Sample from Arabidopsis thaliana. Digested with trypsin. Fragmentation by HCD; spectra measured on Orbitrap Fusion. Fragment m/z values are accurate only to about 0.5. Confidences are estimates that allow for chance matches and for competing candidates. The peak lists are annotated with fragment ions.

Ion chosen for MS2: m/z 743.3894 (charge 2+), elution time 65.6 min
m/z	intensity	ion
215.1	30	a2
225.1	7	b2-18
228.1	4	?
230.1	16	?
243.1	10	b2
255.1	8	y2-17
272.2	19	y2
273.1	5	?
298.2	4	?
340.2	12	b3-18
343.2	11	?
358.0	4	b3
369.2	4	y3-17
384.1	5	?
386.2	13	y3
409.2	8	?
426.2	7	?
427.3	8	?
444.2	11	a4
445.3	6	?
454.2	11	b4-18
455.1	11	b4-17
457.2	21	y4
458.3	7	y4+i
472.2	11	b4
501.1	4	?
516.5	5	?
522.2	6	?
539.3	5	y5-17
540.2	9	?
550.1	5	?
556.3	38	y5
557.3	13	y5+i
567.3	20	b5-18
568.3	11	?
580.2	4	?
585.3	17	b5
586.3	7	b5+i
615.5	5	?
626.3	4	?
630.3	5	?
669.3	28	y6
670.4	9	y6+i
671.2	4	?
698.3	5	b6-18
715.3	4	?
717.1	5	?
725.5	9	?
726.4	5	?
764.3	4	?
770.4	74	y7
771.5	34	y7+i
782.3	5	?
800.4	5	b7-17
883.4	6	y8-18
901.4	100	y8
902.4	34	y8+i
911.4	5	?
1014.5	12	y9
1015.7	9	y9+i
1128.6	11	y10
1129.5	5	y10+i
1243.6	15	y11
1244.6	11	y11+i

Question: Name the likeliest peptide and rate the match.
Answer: EIDNLMTIVANPR
How sure: 99%

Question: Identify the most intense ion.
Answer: m/z 901.4, ion y8, the last 8 residues (MTIVANPR), charge 1+.

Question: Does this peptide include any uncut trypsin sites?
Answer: There are none.